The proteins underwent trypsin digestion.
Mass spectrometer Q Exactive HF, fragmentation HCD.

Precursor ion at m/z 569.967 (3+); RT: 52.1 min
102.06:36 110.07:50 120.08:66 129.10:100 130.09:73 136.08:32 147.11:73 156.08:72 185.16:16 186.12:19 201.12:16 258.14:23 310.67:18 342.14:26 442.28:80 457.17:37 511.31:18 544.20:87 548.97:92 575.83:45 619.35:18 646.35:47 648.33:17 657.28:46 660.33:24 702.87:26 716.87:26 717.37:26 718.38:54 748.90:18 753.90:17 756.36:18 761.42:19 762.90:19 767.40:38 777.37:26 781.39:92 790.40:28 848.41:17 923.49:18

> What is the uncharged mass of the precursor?
Taking the proton mass 1.00728 off the m/z and then multiplying by 3 gives 1706.879 Da.

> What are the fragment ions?
147.11: y1, 761.42: y6, 648.33: b5, 777.37: b6, 848.41: b7, 660.33: b11(2+), 716.87: b12(2+), 781.39: b13(2+), 129.10: y1-H2O, 130.09: y1-NH3, 258.14: y2-H2O, 102.06: immonium E, 120.08: immonium F, 717.37: b12(2+)+i

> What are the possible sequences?
FNRMVEAVDRTIEK
Chance of being right: 99%
Likely co-fragmented peptide: KVPRLPATSAESESAVISDGEH (4+), giving 156.08: y1, 342.14: y3, 457.17: y4, 544.20: y5, 756.36: y7